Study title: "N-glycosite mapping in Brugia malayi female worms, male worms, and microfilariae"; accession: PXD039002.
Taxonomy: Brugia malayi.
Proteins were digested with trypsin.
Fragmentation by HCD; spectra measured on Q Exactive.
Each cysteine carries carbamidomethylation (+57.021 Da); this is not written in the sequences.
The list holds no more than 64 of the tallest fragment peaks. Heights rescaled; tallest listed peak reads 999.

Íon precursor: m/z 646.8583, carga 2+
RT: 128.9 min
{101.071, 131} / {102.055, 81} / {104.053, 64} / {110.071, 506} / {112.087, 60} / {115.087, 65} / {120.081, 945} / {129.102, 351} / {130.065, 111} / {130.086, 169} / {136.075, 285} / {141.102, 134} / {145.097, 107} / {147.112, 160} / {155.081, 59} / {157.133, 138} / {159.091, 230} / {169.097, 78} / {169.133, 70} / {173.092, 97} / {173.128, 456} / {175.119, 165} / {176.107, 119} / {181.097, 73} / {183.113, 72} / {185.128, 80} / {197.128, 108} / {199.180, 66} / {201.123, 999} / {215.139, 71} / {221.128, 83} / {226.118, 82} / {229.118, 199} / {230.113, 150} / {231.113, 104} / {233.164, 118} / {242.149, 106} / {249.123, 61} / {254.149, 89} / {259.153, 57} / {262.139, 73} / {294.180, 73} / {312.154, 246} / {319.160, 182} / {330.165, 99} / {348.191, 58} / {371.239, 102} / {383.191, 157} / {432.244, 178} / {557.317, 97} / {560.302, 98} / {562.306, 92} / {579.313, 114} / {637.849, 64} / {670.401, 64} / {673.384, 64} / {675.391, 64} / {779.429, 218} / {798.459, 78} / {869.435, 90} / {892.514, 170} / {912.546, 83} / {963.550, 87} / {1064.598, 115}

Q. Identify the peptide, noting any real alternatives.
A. DLTALSIFLGDK
How sure: near certain
Alternative assignments: none

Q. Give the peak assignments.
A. 147.112 [y1], 262.139 [y2], 319.160 [y3], 432.244 [y4], 579.313 [y5], 779.429 [y7], 892.514 [y8], 963.550 [y9], 1064.598 [y10], 229.118 [b2], 330.165 [b3], 129.102 [y1-H2O], 130.086 [y1-NH3], 312.154 [b3-H2O], 383.191 [b4-H2O], 201.123 [a2], 637.849 [precursor-H2O^2+], 145.097 [internal-TA-CO], 155.081 [internal-TA-H2O], 157.133 [internal-AL-CO], 173.092 [internal-TA], 185.128 [internal-AL], 197.128 [internal-LT-H2O], 215.139 [internal-LT], 348.191 [internal-SIF], 120.081 [immonium F]

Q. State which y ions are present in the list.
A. y1, y2, y3, y4, y5, y7, y8, y9 and y10.

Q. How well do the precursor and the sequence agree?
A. The calculated value is m/z 646.8585, and the resulting error is -0.2 ppm.